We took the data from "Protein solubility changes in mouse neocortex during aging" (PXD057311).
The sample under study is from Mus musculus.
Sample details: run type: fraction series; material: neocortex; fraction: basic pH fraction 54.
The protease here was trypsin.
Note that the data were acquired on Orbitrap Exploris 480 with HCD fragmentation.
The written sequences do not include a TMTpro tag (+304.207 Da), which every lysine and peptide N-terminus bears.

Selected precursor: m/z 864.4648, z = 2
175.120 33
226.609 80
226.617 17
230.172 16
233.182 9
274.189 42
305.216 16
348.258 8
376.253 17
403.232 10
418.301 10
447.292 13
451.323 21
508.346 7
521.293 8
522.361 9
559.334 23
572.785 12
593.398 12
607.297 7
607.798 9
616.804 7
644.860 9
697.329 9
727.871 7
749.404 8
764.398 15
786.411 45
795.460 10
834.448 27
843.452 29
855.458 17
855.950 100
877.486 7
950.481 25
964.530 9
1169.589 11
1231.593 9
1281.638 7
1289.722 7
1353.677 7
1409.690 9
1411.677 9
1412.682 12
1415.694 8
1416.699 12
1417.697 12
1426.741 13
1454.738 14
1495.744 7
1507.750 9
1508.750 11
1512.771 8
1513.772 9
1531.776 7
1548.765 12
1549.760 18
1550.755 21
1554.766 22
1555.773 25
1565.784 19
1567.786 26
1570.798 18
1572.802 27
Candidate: AAMGELYEREVR
Confidence: very high
PTMs: only the fixed ones; Monoisotopic mass: 1726.8997 Da; Share of listed intensity explained: 34%; Bond coverage: 8 of 11; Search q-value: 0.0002; Organism: Mus musculus; Neutral mass: 1726.915 Da
Interpreted peaks: {"parent-NH3²⁺": 855.95, "y2": 274.19, "y1": 175.12, "y4": 559.33, "b1": 376.25, "parent-H2O²⁺": 855.46, "intact tag": 305.22, "b5": 764.40, "b10": 1454.74, "a10": 1426.74, "b2": 447.29, "b8": 1169.59, "y3": 403.23, "y7": 964.53, "a1": 348.26, "y10": 1281.64, "b6": 877.49, "b10²⁺": 727.87}